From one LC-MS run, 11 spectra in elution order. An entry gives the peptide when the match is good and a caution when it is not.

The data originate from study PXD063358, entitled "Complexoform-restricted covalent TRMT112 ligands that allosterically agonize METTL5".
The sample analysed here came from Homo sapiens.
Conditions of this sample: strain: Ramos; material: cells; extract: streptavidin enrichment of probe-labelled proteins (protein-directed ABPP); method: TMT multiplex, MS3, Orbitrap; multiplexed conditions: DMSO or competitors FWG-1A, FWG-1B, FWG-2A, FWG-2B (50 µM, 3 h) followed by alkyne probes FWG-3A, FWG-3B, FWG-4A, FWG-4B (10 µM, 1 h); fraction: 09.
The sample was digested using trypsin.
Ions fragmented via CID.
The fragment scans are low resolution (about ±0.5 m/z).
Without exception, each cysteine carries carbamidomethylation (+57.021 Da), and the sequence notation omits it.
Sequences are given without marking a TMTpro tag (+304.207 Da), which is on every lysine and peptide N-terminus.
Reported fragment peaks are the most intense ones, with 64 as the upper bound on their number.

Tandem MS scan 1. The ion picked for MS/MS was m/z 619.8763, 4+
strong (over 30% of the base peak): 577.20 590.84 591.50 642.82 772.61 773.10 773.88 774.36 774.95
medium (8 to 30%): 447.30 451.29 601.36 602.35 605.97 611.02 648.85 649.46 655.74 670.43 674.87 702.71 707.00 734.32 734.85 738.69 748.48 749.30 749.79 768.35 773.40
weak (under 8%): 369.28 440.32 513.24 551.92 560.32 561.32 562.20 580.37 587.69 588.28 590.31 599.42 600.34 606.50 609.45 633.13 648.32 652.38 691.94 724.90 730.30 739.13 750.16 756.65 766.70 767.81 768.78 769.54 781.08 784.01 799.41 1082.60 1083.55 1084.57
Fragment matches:
* 451.29 = y1 +K
* 580.37 = y2 +E
* 748.48 = y4 +PA
* 691.94 = y7^2 +SDK
* 799.41 = y9^2 +SQ
* 591.50 = b6^2
* 577.20 = b8^3 +DK
* 648.85 = b7^2 or y6^2
* 749.30 = y4 13C
Proposed sequence: KAASQSDKPAEK, fairly confident

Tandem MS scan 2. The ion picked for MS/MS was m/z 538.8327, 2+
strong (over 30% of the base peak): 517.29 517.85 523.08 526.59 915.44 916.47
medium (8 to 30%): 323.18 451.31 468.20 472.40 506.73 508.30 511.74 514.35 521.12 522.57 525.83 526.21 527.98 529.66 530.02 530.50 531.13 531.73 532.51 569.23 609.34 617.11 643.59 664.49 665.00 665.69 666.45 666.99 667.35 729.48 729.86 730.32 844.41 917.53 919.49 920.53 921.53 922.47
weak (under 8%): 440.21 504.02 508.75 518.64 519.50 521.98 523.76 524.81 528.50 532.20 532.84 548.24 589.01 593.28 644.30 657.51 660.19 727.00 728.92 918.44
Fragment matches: nothing assigned
Proposed sequence: no peptide assigned

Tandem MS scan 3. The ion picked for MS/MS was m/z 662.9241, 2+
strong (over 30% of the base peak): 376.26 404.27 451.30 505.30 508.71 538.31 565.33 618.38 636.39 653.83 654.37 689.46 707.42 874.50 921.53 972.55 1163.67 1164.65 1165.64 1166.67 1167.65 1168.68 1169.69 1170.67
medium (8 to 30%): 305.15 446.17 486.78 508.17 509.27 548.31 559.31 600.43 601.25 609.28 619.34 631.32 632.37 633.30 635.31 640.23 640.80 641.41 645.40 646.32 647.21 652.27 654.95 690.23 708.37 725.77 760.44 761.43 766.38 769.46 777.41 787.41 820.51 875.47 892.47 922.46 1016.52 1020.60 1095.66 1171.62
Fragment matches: nothing assigned
Proposed sequence: unknown

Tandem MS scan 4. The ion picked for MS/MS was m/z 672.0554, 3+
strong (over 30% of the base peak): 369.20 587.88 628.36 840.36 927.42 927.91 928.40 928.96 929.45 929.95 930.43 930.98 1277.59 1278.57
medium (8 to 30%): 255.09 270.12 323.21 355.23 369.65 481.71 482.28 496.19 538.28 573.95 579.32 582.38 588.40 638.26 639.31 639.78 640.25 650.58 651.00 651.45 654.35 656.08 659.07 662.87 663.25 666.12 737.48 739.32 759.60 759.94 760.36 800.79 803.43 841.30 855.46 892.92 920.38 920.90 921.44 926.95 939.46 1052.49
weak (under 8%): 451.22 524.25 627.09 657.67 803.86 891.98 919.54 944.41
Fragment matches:
* 496.19 = y4
* 739.32 = y7 +GGE
* 840.36 = y8 +T
* 939.46 = y9 +V
* 1052.49 = y10 +L
* 1277.59 = y12 +PQ
* 639.31 = y12^2
* 737.48 = b1 +K
* 369.20 = b1^2
* 481.71 = b3^2 +PQ
* 538.28 = b4^2 +L
* 587.88 = b5^2 +V
* 638.26 = b6^2 +T
* 759.94 = b9^2 +GGE
* 803.43 = b10^2 +S
* 920.90 = b12^2 +FS
* 921.44 = y9-18
* 666.12 = parent-18^3
* 841.30 = y8 13C
* 1278.57 = y12 13C
Proposed sequence: KPQLVTGGESFSR, fairly confident

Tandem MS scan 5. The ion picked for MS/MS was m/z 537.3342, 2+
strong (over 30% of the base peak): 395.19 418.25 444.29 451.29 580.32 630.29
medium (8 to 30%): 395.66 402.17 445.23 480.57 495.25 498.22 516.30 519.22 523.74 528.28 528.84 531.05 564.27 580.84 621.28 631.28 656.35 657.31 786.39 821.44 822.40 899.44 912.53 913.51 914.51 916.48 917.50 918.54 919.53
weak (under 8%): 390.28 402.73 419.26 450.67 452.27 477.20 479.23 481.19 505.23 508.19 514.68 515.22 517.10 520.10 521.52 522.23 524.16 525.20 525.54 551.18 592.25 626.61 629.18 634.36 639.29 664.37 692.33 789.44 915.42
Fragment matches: nothing assigned
Proposed sequence: not identified

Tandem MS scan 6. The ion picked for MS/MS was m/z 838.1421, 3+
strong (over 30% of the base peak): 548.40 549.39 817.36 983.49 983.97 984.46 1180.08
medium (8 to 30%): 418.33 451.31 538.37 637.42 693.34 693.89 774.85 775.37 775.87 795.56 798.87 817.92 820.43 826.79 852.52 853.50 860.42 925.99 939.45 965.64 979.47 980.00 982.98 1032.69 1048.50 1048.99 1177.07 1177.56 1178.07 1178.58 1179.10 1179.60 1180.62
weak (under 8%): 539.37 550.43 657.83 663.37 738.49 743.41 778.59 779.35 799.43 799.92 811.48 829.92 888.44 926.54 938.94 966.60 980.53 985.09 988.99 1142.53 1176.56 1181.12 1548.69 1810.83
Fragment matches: nothing assigned
Proposed sequence: no confident match

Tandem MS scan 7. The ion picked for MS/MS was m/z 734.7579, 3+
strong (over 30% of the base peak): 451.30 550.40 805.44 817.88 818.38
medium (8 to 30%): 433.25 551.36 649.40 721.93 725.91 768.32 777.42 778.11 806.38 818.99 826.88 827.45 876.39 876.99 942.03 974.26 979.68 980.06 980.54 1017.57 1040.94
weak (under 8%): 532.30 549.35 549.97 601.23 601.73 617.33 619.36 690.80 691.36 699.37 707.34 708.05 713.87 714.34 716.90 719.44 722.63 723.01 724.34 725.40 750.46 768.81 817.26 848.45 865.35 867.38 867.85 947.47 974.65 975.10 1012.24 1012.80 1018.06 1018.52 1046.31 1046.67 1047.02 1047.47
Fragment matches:
* 451.30 = y1 +K
* 550.40 = y2 +V
* 649.40 = y3 +V
* 750.46 = y4 +T
* 699.37 = y10^2
* 619.36 = b3 +VNT
* 805.44 = b5 +SV
* 826.88 = b13^2
* 876.39 = b14^2 +V
* 817.88 = b13-18^2
* 433.25 = y1-18 or y5^2
* 777.42 = b12^2 or a5
* 551.36 = y2 13C
* 806.38 = b5 13C
Proposed sequence: VNTSVPYSVSNTVVK, fairly confident

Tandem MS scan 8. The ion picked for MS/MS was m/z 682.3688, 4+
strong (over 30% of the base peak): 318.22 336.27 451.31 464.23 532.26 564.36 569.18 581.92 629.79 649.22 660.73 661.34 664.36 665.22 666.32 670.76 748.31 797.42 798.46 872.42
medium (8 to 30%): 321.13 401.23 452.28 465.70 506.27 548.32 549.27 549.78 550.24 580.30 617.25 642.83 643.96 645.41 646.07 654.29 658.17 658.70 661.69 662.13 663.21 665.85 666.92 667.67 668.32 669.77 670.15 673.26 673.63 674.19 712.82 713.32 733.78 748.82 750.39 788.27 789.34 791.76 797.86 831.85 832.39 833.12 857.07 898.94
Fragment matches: nothing assigned
Proposed sequence: unknown

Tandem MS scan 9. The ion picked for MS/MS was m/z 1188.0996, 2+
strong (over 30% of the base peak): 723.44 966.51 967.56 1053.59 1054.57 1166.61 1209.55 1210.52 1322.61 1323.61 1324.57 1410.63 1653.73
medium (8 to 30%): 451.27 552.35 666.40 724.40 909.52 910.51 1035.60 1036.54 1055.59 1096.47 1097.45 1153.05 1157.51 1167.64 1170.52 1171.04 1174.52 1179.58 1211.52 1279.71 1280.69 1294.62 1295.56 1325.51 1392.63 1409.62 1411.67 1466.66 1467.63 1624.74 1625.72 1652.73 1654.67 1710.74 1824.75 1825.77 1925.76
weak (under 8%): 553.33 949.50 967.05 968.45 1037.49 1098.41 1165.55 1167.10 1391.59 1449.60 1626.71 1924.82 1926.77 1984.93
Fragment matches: nothing assigned
Proposed sequence: no reliable match

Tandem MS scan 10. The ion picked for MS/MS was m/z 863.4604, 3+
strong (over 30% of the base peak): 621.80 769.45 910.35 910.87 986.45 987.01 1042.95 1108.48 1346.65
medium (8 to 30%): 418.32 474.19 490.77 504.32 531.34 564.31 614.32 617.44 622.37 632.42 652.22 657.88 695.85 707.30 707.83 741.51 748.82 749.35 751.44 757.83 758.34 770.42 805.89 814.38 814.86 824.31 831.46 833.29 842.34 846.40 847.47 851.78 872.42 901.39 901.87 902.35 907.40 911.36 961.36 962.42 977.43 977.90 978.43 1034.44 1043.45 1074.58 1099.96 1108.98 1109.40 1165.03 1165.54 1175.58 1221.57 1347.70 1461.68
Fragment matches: nothing assigned
Proposed sequence: no confident match

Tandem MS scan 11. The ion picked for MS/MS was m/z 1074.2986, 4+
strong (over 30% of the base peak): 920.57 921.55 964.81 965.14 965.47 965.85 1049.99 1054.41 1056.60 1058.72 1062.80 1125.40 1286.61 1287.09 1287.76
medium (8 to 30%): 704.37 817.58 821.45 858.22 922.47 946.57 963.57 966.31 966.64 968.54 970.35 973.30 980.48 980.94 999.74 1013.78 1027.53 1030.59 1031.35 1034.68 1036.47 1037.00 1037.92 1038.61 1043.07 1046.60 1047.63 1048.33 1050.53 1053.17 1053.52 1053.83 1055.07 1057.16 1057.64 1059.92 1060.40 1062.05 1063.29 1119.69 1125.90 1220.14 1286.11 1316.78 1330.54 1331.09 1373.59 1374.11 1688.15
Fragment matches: nothing assigned
Proposed sequence: unassigned